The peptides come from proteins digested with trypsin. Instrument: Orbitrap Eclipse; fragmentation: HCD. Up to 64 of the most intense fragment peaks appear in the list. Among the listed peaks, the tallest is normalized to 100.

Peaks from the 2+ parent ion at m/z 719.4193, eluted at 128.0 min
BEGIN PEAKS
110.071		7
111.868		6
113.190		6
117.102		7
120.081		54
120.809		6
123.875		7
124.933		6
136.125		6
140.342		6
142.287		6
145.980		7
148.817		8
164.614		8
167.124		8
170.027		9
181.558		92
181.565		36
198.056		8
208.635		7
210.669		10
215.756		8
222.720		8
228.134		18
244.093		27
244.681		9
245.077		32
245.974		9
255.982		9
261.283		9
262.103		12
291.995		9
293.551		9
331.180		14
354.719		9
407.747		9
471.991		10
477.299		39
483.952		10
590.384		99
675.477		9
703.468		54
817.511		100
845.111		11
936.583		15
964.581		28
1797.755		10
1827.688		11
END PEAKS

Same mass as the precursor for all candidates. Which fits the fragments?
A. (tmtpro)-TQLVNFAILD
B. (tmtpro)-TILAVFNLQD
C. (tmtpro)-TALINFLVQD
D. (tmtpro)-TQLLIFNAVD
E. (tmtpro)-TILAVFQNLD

C, that is, (tmtpro)-TALINFLVQD. Matching b and y ions: 0 for A, 2 for B, 6 for C, 0 for D and 1 for E.

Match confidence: very strong
Peak assignments:
120.081: immonium F
228.134: internal-IN
244.093: y2-H2O+
245.077: y2-NH3+
262.103: y2+
477.299: b2+
590.384: b3+
675.477: a4+
703.468: b4+
817.511: b5+
936.583: a6+
964.581: b6+